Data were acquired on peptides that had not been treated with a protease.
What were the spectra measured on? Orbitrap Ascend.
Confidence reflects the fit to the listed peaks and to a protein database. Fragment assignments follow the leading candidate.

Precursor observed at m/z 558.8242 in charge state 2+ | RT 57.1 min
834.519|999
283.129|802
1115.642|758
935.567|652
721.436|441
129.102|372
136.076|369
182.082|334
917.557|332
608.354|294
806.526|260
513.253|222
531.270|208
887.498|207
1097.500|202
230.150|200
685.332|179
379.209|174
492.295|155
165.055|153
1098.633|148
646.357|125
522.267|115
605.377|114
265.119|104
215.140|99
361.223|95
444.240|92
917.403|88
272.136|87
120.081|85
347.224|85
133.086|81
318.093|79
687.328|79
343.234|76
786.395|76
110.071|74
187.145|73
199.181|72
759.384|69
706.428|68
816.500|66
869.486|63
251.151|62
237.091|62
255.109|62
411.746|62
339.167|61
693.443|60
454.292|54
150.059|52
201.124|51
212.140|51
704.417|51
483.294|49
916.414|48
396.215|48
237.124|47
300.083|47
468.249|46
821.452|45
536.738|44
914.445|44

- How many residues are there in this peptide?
  It contains 9 residues.

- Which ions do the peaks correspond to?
  182.082: y1
283.129: y2
396.215: y3
646.357: y5
887.498: y7
230.150: b2
343.234: b3
608.354: b5
721.436: b6
361.223: b6++
834.519: b7
935.567: b8
265.119: y2-H2O
869.486: y7-H2O
212.140: b2-H2O
704.417: b6-NH3
917.557: b8-H2O
693.443: a6
806.526: a7
187.145: int LT-CO
215.140: int LT
251.151: int HI
379.209: int IQH
492.295: int IQHI
110.071: imm(H)
136.076: imm(Y)

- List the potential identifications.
  1) TKIQHILTY (high, 99%)

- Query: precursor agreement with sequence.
  Referenced to the computed m/z of 558.8242, the error is 0.0 ppm.

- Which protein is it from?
  LON peptidase N-terminal domain and RING finger protein 1 (LONRF1, Q17RB8), residues 758 to 766.

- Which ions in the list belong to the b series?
  b2, b3, b5, b6, b7 and b8.